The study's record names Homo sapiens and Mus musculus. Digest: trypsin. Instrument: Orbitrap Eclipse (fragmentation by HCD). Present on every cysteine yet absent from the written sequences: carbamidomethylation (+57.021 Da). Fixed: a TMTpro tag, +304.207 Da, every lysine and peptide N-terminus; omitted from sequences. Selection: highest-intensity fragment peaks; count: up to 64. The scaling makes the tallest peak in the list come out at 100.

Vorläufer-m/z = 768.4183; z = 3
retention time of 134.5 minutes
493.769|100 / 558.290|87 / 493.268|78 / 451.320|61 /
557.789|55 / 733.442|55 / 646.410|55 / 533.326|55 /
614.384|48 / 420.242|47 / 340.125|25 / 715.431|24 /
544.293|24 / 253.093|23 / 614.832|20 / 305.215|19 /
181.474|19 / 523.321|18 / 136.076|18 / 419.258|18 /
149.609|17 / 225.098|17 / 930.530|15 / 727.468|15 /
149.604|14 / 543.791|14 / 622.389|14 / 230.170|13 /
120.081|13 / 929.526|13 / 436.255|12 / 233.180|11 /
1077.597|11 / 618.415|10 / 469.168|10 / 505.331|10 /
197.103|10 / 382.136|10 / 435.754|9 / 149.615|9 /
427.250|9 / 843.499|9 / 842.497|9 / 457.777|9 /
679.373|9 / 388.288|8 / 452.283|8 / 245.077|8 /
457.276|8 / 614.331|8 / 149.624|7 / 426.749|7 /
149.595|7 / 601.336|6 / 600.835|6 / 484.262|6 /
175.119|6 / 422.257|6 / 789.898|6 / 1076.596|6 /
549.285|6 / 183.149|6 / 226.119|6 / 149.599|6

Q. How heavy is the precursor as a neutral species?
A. By the relation M = (m/z − 1.00728) × 3, M is 2302.233 Da.

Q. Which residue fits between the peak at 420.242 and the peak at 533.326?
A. The two peaks differ by 113.084; this matches leucine or isoleucine (L/I), residue mass 113.084.

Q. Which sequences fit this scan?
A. DLISHDELFSDIYK
Reliability: 0.99
Alternatives: none close

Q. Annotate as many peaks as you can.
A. y1 451.320, y2 614.384, y3 727.468, y4 842.497, y5 929.526, y6 1076.596, b1 420.242, b2 533.326, b3 646.410, b4 733.442, b5²⁺ 435.754, b6²⁺ 493.268, b7²⁺ 557.789, b8²⁺ 614.331, b4-H2O 715.431, b5-H2O²⁺ 426.749, b6-H2O²⁺ 484.262, a2 505.331, a3 618.415, internal SH-CO 197.103, internal SH 225.098, internal DE 245.077, internal HD 253.093, internal SHD 340.125, internal HDE 382.136, internal SHDE 469.168, immonium F 120.081, immonium Y 136.076, tag ion 305.215, y4+i 843.499, y5+i 930.530